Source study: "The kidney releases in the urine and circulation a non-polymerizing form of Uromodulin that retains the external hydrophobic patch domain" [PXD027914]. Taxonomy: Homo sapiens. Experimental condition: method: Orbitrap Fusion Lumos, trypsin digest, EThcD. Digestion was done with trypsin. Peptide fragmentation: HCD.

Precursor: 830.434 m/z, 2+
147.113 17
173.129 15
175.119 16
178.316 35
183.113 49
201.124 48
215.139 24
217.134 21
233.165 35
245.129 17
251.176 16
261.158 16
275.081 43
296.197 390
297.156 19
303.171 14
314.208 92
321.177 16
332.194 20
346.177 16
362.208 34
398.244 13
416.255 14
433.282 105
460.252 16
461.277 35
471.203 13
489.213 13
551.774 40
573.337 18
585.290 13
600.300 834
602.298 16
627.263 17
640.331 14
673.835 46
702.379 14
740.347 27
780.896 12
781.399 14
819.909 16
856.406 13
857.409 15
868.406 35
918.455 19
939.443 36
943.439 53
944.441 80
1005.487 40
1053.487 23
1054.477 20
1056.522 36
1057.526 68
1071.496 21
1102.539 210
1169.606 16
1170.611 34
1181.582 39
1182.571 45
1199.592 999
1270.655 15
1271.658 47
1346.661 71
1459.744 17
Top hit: VTLFPPSSEELQANK [high]
Formula: C74H118N18O25 | Monoisotopic mass: 1658.8516 Da | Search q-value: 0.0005 | Precursor neutral mass: 1658.853 Da | Peptide ends: one end was not made by the enzyme
Fragment matches:
147.113  y1+
173.129  a2+
183.113  b2-H2O+
201.124  b2+
215.139  internal TL
217.134  internal FP-CO
245.129  internal FP
261.158  y2+
296.197  b3-H2O+
314.208  b3+
332.194  y3+
362.208  internal TLF
433.282  a4+
460.252  y4+
461.277  b4+
551.774  y10++
573.337  y5+
600.300  y11++
627.263  internal PPSSEE
673.835  y12++
702.379  y6+
780.896  y14++
781.399  y14++ iso1
918.455  y8+
1005.487  y9+
1102.539  y10+
1181.582  y11-H2O+
1182.571  y11-NH3+
1199.592  y11+
1346.661  y12+
1459.744  y13+